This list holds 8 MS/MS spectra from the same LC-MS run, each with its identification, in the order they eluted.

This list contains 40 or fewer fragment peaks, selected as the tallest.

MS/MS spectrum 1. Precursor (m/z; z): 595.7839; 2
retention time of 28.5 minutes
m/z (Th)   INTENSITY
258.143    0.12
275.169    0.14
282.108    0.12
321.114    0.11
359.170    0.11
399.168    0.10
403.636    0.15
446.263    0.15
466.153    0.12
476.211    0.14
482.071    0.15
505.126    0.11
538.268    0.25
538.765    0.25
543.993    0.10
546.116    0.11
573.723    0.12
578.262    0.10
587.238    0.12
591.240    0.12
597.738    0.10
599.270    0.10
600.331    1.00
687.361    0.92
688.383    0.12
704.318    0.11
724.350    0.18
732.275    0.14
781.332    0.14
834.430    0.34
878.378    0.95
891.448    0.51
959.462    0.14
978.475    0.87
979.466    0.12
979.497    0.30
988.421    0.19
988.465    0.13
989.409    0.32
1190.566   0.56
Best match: DPSGFSPEVQK (very high, 99%)
PTMs: none
Theoretical neutral mass: 1189.5615 Da
Precursor error: -6.9 ppm
Backbone bonds with an ion: 7 of 10
Source protein: Retinol-binding protein 4 (RBP4, P18902)
Species: Bos taurus
Precursor neutral mass: 1189.553 Da
Order not fixed by the main ion series: P7-V9, Q10-K11
Ions assigned:
* 275.169 = y2
* 600.331 = y5
* 687.361 = y6
* 834.430 = y7
* 891.448 = y8
* 978.475 = y9
* 538.268 = y10(2+)
* 591.240 = b6
* 258.143 = y2-17
* 282.108 = b3-18
* 1190.566 = prec
* 476.211 = PSGFS internal
* 538.765 = y10(2+) isotope

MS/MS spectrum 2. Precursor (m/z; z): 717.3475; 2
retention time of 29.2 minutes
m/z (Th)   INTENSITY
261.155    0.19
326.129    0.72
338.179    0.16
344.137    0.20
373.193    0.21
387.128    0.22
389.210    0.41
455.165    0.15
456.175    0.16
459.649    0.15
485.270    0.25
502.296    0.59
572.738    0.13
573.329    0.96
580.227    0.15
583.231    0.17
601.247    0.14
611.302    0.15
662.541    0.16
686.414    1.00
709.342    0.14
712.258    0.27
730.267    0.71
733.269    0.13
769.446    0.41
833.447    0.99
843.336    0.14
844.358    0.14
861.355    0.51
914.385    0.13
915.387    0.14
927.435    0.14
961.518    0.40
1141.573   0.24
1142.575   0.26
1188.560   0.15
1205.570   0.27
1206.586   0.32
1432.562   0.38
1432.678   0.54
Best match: EVDEQM[+15.9949]LAIQNK (very high, 99%)
PTMs: oxidation on M6
Theoretical neutral mass: 1432.6868 Da
Precursor error: -4.4 ppm
Backbone bonds with an ion: 9 of 11
Source protein: Tubulin beta-6 chain (TUBB6, Q2HJ81)
Species: Bos taurus
Precursor neutral mass: 1432.680 Da
Order not fixed by the main ion series: E1-V2, N11-K12
Ions assigned:
* 261.155 = y2
* 389.210 = y3
* 502.296 = y4
* 573.329 = y5
* 686.414 = y6
* 833.447 = y7
* 961.518 = y8
* 1205.570 = y10
* 344.137 = b3
* 601.247 = b5
* 861.355 = b7
* 485.270 = y4-17
* 769.446 = y7-64
* 1141.573 = y10-64
* 1188.560 = y10-17
* 326.129 = b3-18
* 455.165 = b4-18
* 583.231 = b5-18
* 730.267 = b6-18
* 843.336 = b7-18
* 914.385 = b8-18
* 915.387 = b8-17
* 1142.575 = y10-64 isotope

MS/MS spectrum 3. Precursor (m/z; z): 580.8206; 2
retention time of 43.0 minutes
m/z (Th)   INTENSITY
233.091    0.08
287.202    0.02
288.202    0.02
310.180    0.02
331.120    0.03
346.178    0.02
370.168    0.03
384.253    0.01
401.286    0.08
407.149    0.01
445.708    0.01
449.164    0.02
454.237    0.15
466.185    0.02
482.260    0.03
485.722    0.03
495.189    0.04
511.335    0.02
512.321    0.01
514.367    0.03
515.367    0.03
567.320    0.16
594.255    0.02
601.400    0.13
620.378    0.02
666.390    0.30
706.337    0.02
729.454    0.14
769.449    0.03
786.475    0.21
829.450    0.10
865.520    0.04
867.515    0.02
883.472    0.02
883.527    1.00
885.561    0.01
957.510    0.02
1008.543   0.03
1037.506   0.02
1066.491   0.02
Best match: YNPGQSIILR (very high, 99%)
PTMs: none
Theoretical neutral mass: 1159.6350 Da
Precursor error: -7.2 ppm
Backbone bonds with an ion: 7 of 9
Source protein: Low-density lipoprotein receptor-related protein 2 (LRP2, F1N6H1)
Species: Bos taurus
Precursor neutral mass: 1159.627 Da
Order not fixed by the main ion series: Y1-N2, L9-R10
Ions assigned:
* 288.202 = y2
* 401.286 = y3
* 514.367 = y4
* 601.400 = y5
* 729.454 = y6
* 786.475 = y7
* 883.527 = y8
* 384.253 = y3-17
* 769.449 = y7-17
* 865.520 = y8-18
* 370.168 = PGQS internal

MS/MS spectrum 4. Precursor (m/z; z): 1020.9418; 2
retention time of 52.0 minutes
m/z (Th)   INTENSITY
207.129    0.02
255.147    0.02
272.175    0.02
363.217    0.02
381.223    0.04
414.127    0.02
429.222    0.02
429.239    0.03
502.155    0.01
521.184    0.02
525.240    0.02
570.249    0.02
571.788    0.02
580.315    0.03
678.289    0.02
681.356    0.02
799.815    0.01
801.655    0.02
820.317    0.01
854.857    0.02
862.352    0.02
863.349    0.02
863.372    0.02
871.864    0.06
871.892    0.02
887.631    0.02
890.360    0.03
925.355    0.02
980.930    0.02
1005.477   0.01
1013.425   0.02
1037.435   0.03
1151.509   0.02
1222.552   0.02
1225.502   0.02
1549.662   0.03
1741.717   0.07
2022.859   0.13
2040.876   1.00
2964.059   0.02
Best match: WLQDEM[+15.9949]AFC[+57.0215]YTQAPHK (high, 90%)
PTMs: oxidation on M6 and carbamidomethylation on C9
Theoretical neutral mass: 2039.8870 Da
Precursor error: -8.8 ppm
Backbone bonds with an ion: 7 of 15
Source protein: Protein-arginine deiminase (PADI6, A0AAA9TGP5)
Species: Bos taurus
Precursor neutral mass: 2039.869 Da
Order not fixed by the main ion series: W1-L2, Q3-M6, C9-Y10, Q12-A13, P14-K16
Ions assigned:
* 381.223 = y3
* 580.315 = y5
* 681.356 = y6
* 1151.509 = y9
* 1222.552 = y10
* 1741.717 = y14
* 890.360 = b7
* 1037.435 = b8
* 1549.662 = y13-64
* 862.352 = y14-18(2+)
* 525.240 = b4-18
* 272.175 = a2
* 2040.876 = prec

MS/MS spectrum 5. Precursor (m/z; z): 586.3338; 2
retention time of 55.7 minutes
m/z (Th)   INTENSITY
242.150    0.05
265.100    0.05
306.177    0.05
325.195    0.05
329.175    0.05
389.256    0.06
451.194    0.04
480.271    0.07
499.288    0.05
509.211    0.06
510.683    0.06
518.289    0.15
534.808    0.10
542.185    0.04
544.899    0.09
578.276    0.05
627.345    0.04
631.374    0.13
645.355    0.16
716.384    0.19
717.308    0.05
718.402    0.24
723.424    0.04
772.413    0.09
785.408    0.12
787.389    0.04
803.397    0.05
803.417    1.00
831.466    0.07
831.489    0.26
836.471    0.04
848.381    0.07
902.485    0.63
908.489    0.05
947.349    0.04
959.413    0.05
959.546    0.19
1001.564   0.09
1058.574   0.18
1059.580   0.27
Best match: IGVVSAEELVR (very high, 99%)
PTMs: none
Theoretical neutral mass: 1170.6608 Da
Precursor error: -6.6 ppm
Backbone bonds with an ion: 7 of 10
Precursor neutral mass: 1170.653 Da
Order not fixed by the main ion series: L9-R11
Ions assigned:
* 645.355 = y5
* 716.384 = y6
* 803.417 = y7
* 902.485 = y8
* 1001.564 = y9
* 1058.574 = y10
* 785.408 = b8
* 499.288 = y4-17
* 627.345 = y5-18
Apparently also in the isolation window: NVQLSLLTER (2+, m/z 586.83): y4 518.289, y5 631.374, y6 718.402, y7 831.489, y8 959.546

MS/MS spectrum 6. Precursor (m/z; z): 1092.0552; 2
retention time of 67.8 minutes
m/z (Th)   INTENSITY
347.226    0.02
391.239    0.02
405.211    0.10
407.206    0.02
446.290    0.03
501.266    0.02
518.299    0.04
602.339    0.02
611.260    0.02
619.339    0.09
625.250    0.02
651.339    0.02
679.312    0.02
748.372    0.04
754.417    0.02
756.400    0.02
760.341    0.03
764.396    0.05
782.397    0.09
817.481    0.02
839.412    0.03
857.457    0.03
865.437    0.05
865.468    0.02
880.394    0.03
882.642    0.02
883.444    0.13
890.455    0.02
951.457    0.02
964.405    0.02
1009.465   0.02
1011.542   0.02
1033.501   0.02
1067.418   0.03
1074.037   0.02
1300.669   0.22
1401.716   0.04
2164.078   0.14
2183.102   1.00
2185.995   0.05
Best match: QYLITYTPVAGGDTQEVTVK (high, 90%)
PTMs: none
Theoretical neutral mass: 2182.1158 Da
Precursor error: -9.1 ppm
Backbone bonds with an ion: 8 of 19
Source protein: Collagen alpha-1(XII) chain (COL12A1, F1N401)
Species: Bos taurus
Precursor neutral mass: 2182.096 Da
Order not fixed by the main ion series: Q1-L3, P8-A10, G11-E16, T18-K20
Ions assigned:
* 347.226 = y3
* 446.290 = y4
* 1033.501 = y10
* 1300.669 = y13
* 1401.716 = y14
* 405.211 = b3
* 518.299 = b4
* 619.339 = b5
* 782.397 = b6
* 883.444 = b7
* 501.266 = b4-17
* 764.396 = b6-18
* 865.437 = b7-18
* 2183.102 = prec

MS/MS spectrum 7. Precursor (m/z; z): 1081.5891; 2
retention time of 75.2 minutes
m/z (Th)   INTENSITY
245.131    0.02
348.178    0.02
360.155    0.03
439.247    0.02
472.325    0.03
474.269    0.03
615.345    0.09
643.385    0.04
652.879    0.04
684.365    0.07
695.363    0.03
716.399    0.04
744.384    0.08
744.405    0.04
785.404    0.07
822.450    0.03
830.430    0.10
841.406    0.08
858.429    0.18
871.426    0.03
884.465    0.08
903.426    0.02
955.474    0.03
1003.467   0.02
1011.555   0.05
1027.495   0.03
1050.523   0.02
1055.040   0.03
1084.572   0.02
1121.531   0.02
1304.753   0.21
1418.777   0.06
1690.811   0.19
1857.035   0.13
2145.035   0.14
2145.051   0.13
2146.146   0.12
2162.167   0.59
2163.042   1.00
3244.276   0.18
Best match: AAYPVLENPPLIVTPSQQPK (high, 90%)
PTMs: none
Theoretical neutral mass: 2161.1783 Da
Precursor error: -6.8 ppm
Backbone bonds with an ion: 8 of 19
Source protein: Arginine--tRNA ligase, cytoplasmic (RARS1, A7YW98)
Species: Bos taurus
Precursor neutral mass: 2161.164 Da
Order not fixed by the main ion series: A1-Y3, P4-L6, P10-I12, P15-K20
Ions assigned:
* 684.365 = y6
* 785.404 = y7
* 884.465 = y8
* 1304.753 = y12
* 652.879 = y12(2+)
* 1418.777 = y13
* 1857.035 = y17
* 615.345 = b6
* 744.384 = b7
* 858.429 = b8
* 955.474 = b9
* 822.450 = y15-17(2+)
* 841.406 = b8-17
* 830.430 = a8
* 2162.167 = prec

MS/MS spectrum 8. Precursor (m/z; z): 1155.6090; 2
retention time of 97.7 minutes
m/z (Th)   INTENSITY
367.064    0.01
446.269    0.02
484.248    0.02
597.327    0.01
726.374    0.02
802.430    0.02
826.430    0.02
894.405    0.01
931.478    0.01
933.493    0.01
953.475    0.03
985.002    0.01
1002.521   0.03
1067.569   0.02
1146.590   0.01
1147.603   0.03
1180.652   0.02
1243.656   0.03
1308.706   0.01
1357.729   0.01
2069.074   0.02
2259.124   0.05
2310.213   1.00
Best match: LQGGQIEEVILQAENELSLAR (very high, 99%)
PTMs: none
Theoretical neutral mass: 2309.2227 Da
Precursor error: -8.3 ppm
Backbone bonds with an ion: 10 of 20
Source protein: NADH dehydrogenase [ubiquinone] 1 alpha subcomplex subunit 5 (NDUFA5, P23935)
Species: Bos taurus
Precursor neutral mass: 2309.203 Da
Order not fixed by the main ion series: L1-Q2, G3-Q5, E8-I10, N15-L17, S18-R21
Ions assigned:
* 446.269 = y4
* 802.430 = y7
* 931.478 = y8
* 1002.521 = y9
* 1243.656 = y11
* 2069.074 = y19
* 484.248 = b5
* 597.327 = b6
* 726.374 = b7
* 1067.569 = b10
* 1180.652 = b11
* 1308.706 = b12
* 2310.213 = prec

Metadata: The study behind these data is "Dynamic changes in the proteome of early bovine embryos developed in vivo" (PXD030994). The sample is from Bos taurus. The digestion used trypsin. Mass spectrometer: timsTOF Pro.